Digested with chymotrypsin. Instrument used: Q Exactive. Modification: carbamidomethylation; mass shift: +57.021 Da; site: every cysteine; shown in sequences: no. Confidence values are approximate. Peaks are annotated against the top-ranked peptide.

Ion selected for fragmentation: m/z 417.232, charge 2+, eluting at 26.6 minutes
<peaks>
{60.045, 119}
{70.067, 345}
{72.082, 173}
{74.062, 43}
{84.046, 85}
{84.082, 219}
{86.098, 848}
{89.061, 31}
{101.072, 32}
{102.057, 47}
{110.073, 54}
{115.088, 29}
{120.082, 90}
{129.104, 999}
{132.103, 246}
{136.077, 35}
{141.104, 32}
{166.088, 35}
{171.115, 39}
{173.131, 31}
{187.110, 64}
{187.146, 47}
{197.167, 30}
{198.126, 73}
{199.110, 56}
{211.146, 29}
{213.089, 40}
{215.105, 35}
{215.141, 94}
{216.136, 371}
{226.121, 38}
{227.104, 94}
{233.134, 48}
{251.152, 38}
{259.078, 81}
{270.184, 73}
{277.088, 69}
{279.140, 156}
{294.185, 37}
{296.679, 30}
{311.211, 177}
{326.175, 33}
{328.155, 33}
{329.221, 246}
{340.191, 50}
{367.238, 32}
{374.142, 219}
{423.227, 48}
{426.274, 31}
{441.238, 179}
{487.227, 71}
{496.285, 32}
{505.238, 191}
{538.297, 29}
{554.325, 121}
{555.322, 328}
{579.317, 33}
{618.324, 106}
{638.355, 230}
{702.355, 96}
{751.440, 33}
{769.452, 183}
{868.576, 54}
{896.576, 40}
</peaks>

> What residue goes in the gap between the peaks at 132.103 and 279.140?
Gap 147.037: methionine (M) with oxidation, residue mass 147.035.

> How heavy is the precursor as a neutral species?
Using (m/z − 1.00728) × 2, the mass is 832.449 Da.

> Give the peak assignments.
mz,ion
60.05,a1
70.07,P immonium
84.05,E-H2O immonium
84.08,K-NH3 immonium
86.10,L/I immonium
102.06,E immonium
132.10,y1
198.13,b2-H2O
199.11,b2-NH3
211.15,internal LP
215.14,y2-CH4SO
216.14,b2
227.10,internal PE
259.08,internal EM(ox)-H2O
277.09,internal EM(ox)
279.14,y2
311.21,b3-H2O
329.22,b3
340.19,internal LPE
374.14,internal PEM(ox)
426.27,b4
441.24,y4-CH4SO
487.23,y4-H2O
505.24,y4
538.30,b5-NH3
554.33,y5-CH4SO
555.32,b5
618.32,y5
638.36,b6-CH4SO
702.36,b6

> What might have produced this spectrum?
SKLPEM(ox)L 99%

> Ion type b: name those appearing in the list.
b2, b3, b4, b5 and b6.